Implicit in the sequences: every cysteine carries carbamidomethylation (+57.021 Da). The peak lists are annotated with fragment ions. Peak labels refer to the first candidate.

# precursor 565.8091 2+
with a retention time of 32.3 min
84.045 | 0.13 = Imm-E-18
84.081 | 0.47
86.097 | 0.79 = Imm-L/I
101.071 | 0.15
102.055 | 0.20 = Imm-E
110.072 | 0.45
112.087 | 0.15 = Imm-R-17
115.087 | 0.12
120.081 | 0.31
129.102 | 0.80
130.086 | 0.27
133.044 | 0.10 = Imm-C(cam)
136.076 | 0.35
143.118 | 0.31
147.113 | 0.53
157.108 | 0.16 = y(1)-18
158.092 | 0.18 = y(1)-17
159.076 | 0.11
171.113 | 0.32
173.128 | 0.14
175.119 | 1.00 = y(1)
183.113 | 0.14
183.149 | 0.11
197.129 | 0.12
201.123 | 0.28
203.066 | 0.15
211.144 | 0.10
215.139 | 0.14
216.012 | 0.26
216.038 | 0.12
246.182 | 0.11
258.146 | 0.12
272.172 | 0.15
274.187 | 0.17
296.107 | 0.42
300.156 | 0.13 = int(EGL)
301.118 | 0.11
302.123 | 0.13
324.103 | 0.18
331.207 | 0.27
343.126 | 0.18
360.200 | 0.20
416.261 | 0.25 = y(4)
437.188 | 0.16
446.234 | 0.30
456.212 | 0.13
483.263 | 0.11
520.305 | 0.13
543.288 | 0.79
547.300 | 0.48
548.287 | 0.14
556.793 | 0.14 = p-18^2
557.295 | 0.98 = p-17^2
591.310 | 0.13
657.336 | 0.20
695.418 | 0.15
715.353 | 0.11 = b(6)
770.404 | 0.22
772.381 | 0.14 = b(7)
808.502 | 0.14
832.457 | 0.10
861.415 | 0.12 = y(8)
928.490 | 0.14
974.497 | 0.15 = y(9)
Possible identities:
#1 RICVGEGLAR - very likely
Modifications: only the fixed ones | Monoisotopic mass: 1129.6026 Da | Backbone bonds with an ion: 5 of 9 | Observed mass: 1129.604 Da

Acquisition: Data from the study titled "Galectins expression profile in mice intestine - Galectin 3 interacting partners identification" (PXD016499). Sample source (organism): Mus musculus. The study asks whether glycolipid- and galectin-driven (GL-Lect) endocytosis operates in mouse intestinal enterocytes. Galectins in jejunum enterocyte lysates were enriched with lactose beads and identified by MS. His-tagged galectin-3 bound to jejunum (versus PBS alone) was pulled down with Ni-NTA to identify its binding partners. Digested with trypsin. Tandem mass spectra were obtained by HCD.